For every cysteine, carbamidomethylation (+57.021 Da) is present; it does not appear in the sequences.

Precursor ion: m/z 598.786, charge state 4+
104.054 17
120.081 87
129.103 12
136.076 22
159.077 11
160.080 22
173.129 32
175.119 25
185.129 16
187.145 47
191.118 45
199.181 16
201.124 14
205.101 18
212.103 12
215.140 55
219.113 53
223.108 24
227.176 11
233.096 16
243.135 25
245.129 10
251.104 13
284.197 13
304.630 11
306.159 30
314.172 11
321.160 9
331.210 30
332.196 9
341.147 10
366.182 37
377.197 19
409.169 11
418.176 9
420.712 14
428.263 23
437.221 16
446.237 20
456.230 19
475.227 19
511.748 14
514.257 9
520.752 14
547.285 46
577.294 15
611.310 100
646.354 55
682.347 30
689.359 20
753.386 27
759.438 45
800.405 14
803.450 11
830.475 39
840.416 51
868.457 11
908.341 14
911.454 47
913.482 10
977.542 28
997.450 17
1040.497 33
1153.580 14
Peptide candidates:
1) MTGGGFGGCTVTLLEASAAPHAMR	secure, 99%
Theoretical neutral mass: 2391.1134 Da; Explained intensity: 40%; From protein: Galactokinase (GALK1, P51570); Protein positions: 343-366; Precursor neutral mass: 2391.115 Da; Order not shown by the fragments: M1-T2, G3-L13
Fragment annotation: 104.054 is M immonium | 120.081 is F immonium | 175.119 is y1 | 205.101 is a2 | 233.096 is b2 | 306.159 is y2 | 314.172 is LEA internal | 377.197 is y3 | 418.176 is GCTV internal | 420.712 is y8 2+ | 456.230 is y9 2+ | 511.748 is y10-H2O 2+ | 514.257 is y4 | 520.752 is y10 2+ | 577.294 is y11 2+ | 611.310 is y5 | 682.347 is y6 | 753.386 is y7 | 840.416 is y8 | 908.341 is b10-H2O | 911.454 is y9 | 1040.497 is y10 | 1153.580 is y11

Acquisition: Species: Homo sapiens. Conditions of this sample: material: kidney tissue; method: LC-MS/MS, Q Exactive HF. Cleaved with trypsin. Fragmentation = HCD.